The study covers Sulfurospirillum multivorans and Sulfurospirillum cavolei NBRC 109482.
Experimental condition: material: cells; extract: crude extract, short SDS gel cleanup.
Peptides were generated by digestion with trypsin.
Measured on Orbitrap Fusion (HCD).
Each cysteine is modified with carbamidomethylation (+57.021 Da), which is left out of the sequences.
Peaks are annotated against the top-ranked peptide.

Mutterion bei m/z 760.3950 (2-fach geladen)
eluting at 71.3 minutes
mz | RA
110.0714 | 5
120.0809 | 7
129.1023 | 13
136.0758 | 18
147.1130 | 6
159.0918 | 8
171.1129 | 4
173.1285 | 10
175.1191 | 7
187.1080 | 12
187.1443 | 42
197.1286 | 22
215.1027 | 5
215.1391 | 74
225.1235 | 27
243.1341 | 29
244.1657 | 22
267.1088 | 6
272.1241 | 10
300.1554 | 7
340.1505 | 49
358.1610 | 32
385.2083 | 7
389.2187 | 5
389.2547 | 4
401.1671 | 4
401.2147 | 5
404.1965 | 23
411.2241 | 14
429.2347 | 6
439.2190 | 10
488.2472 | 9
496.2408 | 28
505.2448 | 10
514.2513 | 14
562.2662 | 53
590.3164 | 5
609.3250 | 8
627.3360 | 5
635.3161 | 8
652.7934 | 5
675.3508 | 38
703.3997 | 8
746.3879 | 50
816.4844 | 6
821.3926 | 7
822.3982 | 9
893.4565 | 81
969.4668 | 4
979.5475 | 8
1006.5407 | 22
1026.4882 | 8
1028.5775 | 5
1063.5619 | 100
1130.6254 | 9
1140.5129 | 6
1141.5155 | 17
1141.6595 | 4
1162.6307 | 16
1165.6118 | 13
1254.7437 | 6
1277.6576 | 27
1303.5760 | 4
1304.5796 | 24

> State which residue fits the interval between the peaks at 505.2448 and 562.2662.
Taking the difference yields 57.0214, in agreement with glycine (G), residue mass 57.0215.

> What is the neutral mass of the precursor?
Computed: 1518.775 Da. Method: (m/z − 1.00728) × 2.

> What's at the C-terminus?
That is lysine (K).

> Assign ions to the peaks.
147.1130 -> y1, 244.1657 -> y2, 404.1965 -> y3, 505.2448 -> y4, 562.2662 -> y5, 675.3508 -> y6, 746.3879 -> y7, 893.4565 -> y8, 1006.5407 -> y9, 1063.5619 -> y10, 1162.6307 -> y11, 1277.6576 -> y12, 243.1341 -> b2, 358.1610 -> b3, 514.2513 -> b5, 627.3360 -> b6, 129.1023 -> y1-18, 225.1235 -> b2-18, 340.1505 -> b3-18, 439.2190 -> b4-18, 496.2408 -> b5-18, 609.3250 -> b6-18, 215.1391 -> a2, 171.1129 -> int(GL), 187.1080 -> int(DV-28), 215.1027 -> int(DV), 272.1241 -> int(DVG), 385.2083 -> int(IDVG), 389.2187 -> int(GLFA), 120.0809 -> imm. F

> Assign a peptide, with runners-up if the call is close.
{"EIDVGLFALGTCPK": "99%"}
Probable second peptide in the scan: LELGEYLLDTNIK/2 at m/z 760.92, with 590.3164 -> y5, 703.3997 -> y6, 816.4844 -> y7, 979.5475 -> y8, 1165.6118 -> y10